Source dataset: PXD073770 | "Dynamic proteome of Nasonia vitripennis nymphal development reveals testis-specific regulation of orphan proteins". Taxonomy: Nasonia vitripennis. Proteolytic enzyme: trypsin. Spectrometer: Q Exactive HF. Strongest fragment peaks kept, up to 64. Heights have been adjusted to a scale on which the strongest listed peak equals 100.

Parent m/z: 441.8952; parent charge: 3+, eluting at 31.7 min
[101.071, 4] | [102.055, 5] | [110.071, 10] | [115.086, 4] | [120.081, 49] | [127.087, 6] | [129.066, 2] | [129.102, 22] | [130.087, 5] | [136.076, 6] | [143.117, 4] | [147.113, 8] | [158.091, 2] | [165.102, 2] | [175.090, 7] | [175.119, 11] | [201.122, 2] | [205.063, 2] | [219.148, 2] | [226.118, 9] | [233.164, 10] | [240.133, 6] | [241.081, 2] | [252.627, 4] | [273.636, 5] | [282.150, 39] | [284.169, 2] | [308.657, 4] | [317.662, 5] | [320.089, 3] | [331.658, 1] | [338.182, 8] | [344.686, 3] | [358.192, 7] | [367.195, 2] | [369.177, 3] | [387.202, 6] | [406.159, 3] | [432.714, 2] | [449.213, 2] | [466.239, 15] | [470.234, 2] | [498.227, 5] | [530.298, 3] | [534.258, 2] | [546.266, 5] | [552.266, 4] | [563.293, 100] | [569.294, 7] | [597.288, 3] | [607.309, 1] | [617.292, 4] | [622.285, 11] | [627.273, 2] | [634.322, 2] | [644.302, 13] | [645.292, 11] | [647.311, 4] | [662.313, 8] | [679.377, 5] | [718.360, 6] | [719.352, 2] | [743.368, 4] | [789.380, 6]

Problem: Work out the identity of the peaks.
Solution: 175.119 y1, 338.182 y2, 466.239 y3, 563.293 y4, 282.150 y4 2+, 534.258 y8 2+, 662.313 b5, 331.658 b5 2+, 158.091 y1-NH3, 449.213 y3-NH3, 546.266 y4-NH3, 273.636 y4-NH3 2+, 240.133 b2-NH3, 120.081 b2-H2O 2+, 369.177 b3-NH3, 644.302 b5-H2O, 645.292 b5-NH3, 743.368 b6-H2O, 101.071 a1, 634.322 a5, 226.118 PQ internal, 406.159 EEF internal, 102.055 E immonium, 136.076 Y immonium

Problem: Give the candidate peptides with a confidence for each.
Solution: QKEEFVPQYR [almost certain]

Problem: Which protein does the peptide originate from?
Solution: Cysteine--tRNA ligase, cytoplasmic (100117013, A0A7M7G7S0), residues 29 to 38.

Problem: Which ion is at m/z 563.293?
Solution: The peak at m/z 563.293 is y4: the last 4 residues (PQYR), charge 1+.